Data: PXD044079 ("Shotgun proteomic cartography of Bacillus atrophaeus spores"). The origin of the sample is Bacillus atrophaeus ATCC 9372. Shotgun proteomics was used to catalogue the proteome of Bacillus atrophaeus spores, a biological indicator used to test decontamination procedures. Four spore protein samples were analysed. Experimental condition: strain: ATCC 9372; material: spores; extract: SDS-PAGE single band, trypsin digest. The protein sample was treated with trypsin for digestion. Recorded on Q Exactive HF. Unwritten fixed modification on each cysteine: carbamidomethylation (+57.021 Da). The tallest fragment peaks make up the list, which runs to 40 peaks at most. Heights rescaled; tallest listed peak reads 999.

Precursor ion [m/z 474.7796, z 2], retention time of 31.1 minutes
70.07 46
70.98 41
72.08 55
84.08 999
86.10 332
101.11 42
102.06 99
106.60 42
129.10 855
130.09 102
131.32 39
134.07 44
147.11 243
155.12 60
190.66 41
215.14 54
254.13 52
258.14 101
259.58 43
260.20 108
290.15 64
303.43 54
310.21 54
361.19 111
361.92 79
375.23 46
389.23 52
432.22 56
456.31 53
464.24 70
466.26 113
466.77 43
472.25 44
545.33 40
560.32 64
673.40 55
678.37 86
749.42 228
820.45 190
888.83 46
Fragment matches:
147.11 → y1 +K
749.42 → y7
820.45 → y8 +A
560.32 → b6
673.40 → b7 +I
129.10 → y1-18
130.09 → y1-17
258.14 → y2-18
472.25 → b5-17
101.11 → a1
466.26 → prec-17(2+)
361.19 → int(AAAF)
84.08 → imm K-17
86.10 → imm L/I
102.06 → imm E
Leading candidate: KAAAFAIEK
Posterior probability: 99%
Modifications: none | Molecular formula: C44H73N11O12 | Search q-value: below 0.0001 | From protein: Phenylalanine--tRNA ligase beta subunit (pheT, A0ABM5LZQ7) | Species: Bacillus atrophaeus | Precursor neutral mass: 947.545 Da | Residues the ladder does not order: A3-A6